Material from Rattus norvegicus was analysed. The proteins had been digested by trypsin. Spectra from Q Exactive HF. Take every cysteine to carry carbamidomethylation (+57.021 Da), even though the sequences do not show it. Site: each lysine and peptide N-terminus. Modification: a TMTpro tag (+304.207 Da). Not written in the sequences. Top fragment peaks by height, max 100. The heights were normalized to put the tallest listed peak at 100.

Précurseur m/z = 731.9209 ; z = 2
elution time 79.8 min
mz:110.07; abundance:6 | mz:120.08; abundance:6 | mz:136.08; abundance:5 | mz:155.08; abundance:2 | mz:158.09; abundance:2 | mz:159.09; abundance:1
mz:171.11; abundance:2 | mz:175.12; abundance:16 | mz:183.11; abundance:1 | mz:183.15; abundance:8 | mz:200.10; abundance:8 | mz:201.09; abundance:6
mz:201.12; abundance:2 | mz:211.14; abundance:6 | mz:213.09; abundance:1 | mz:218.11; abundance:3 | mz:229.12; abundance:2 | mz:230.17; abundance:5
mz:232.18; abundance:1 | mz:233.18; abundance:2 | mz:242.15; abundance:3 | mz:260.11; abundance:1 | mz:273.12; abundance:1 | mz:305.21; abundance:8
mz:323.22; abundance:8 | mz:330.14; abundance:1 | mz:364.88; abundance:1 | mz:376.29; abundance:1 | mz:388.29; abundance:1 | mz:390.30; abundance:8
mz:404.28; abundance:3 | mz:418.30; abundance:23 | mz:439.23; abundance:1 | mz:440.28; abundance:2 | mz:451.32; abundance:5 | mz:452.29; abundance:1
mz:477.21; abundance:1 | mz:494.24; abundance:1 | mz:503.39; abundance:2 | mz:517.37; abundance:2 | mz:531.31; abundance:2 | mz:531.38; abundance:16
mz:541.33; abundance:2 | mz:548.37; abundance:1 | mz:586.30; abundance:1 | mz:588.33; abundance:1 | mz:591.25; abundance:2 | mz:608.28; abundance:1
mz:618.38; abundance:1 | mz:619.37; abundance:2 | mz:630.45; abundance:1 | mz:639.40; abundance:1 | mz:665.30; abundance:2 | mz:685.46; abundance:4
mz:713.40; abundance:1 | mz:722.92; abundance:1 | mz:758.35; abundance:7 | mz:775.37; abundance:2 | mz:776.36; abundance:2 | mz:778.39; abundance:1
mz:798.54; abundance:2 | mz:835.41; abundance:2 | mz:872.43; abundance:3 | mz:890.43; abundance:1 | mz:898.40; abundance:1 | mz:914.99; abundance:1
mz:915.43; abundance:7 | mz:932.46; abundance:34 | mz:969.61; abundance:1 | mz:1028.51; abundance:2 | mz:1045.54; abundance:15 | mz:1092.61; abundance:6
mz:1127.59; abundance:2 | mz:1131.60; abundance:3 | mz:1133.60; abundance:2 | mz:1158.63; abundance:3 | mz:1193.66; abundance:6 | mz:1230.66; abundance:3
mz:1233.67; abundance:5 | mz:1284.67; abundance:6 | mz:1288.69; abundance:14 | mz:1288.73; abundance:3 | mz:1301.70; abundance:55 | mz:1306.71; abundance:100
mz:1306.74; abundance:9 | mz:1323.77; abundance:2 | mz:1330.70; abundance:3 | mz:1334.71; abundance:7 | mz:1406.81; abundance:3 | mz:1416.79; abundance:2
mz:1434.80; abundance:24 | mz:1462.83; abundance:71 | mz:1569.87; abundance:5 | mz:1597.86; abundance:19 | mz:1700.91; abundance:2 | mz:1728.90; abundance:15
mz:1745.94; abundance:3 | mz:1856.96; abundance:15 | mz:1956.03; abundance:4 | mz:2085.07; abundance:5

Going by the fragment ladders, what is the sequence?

Given a precursor m/z of 731.9209 and a charge of 2+, the neutral mass equals 1461.827 Da.

y series read C-terminus first; origin at water plus a proton (19.018):
y1 175.12: +156.10 = R
y ion 494.24: +319.12 = a gap, not read here
y ion 608.28: +114.04 = N
y ion 665.30: +57.02 = G
y ion 778.39: +113.09 = L/I
y ion 835.41: +57.02 = G
y ion 932.46: +97.05 = P
y ion 1045.54: +113.08 = L/I
From the final y ion to the full peptide (MH+): 417.29 = L/I with the terminal +304.21

b ions read from the N-terminal end; the starting point is a proton (1.007):
b1 418.30: +417.29 = L/I with the terminal +304.21
b2 531.38: +113.08 = L/I
b4 685.46: +154.08 = maybe G + P; order not shown
b5 798.54: +113.08 = L/I
b7 969.61: +171.07 = maybe G + N; order not shown
b ion 1288.73: +319.12 = a gap, not read here
Taking water and the last b ion from MH+ leaves 156.09 = R

Reading, N- to C-terminus: LLPGLGN<319.12>R (unresolved stretches are given as masses). L = Leu or Ile.

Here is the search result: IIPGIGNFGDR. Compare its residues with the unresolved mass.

The gap of 319.12 is FGD, calculated 319.117.
Peptide mass: 1461.826 Da (calculated).

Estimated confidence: 0.99
Fragment ions:
- immonium F, 120.08
- y1-NH3, 158.09
- y1, 175.12
- y2-NH3, 273.12
- cleaved tag, 305.21
- y3-NH3, 330.14
- a1, 390.30
- b1, 418.30
- PGIGN internal, 439.23
- y4-NH3, 477.21
- y4, 494.24
- a2, 503.39
- b2, 531.38
- PGIGNF internal, 586.30
- y5-NH3, 591.25
- y5, 608.28
- y6, 665.30
- b4, 685.46
- prec-H2O++, 722.92
- y7, 778.39
- b5, 798.54
- y8, 835.41
- y9-NH3, 915.43
- y9, 932.46
- b7, 969.61
- y10-NH3, 1028.51
- y10, 1045.54
- b10, 1288.73
- prec, 1462.83